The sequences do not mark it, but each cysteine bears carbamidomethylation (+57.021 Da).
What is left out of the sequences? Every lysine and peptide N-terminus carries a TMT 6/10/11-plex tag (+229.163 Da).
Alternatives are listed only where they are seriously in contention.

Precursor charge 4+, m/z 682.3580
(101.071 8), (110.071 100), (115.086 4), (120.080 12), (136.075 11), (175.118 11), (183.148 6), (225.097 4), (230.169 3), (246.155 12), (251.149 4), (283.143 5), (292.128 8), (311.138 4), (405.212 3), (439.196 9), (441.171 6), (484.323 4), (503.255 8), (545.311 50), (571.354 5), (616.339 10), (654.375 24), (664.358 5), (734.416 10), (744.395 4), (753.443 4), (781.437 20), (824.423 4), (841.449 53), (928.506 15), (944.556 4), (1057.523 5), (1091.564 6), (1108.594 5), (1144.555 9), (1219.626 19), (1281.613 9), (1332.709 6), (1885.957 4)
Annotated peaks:
175.118,y(1) +R
246.155,y(2) +A
503.255,y(4) +QE
616.339,y(5) +L
744.395,y(6) +Q
841.449,y(7) +P
1057.523,y(9) +TD
1144.555,y(10) +S
1281.613,y(11) +H
545.311,b(3) +LSD
781.437,b(5) +HV
928.506,b(6) +F
1091.564,b(7) +Y
1219.626,b(8) +Q
1332.709,b(9) +I
1885.957,b(14)
824.423,y(7)-NH3
664.358,b(4)-H2O
753.443,a(5)
225.097,HS internal
251.149,LH internal
283.143,FY-CO internal
292.128,YQ internal
311.138,FY internal
405.212,YQI internal
439.196,FYQ internal
441.171,HSTD internal
101.071,Imm-Q
110.071,Imm-H
120.080,Imm-F
136.075,Imm-Y
230.169,intact tag
Peptide call: LSDHVFYQILHSTDPQLQEAR [99%]
Chemical formula: C119[13C]4H189N32[15N]O37
Calculated monoisotopic mass: 2725.4027 Da
Mass error: +0.1 ppm
Matched intensity: 88%
Cleavages seen: 15 of 20
Protein match: Deoxynucleoside triphosphate triphosphohydrolase SAMHD1 (NEMVEDRAFT_v1g21542, A7SLH4)
Measured neutral mass: 2725.403 Da
Order taken from the database: L1-D3, H4-V5, T13-D14, Q18-E19

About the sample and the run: Organism(s): Nematostella vectensis. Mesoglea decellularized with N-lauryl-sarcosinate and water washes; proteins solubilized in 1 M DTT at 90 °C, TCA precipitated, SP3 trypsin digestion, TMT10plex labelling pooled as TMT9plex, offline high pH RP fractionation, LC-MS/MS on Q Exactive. Digestion of the proteins employed trypsin. Measurements were performed with Q Exactive as the instrument.